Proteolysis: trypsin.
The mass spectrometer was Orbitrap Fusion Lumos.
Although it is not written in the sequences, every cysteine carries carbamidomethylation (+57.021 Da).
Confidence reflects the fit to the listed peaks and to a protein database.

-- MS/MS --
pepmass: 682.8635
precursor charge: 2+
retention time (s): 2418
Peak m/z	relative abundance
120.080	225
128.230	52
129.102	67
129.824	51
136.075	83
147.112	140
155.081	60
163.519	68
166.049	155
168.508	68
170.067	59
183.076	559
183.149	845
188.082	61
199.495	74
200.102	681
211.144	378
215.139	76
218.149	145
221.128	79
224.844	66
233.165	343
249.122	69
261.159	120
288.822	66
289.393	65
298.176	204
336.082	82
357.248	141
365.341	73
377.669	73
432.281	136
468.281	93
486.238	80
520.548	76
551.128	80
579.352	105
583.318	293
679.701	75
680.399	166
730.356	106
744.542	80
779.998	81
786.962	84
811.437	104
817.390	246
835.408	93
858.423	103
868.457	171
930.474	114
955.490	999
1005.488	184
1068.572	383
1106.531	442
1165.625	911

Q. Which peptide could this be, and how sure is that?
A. AQPLSGMTFTIAK
Estimated probability: 0.99
Alternatives: nothing close

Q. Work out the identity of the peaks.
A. imm F at 120.080, y1-H2O+ at 129.102, y1+ at 147.112, b2-NH3+ at 183.076, internal-PL-CO at 183.149, b2+ at 200.102, internal-PL at 211.144, internal-TI at 215.139, y2+ at 218.149, internal-TF-CO at 221.128, internal-TF at 249.122, internal-PLS at 298.176, y4+ at 432.281, internal-PLSGM at 486.238, y5+ at 579.352, y11++ at 583.318, y6+ at 680.399, y7+ at 811.437, y8+ at 868.457, y9+ at 955.490, y10+ at 1068.572, y11+ at 1165.625
Apparently also in the isolation window: FLTFQDEEPIK, charge 2, m/z 683.84; its peaks: b2+ at 261.159, y3+ at 357.248, y6+ at 730.356, y7+ at 858.423, y8+ at 1005.488, y9+ at 1106.531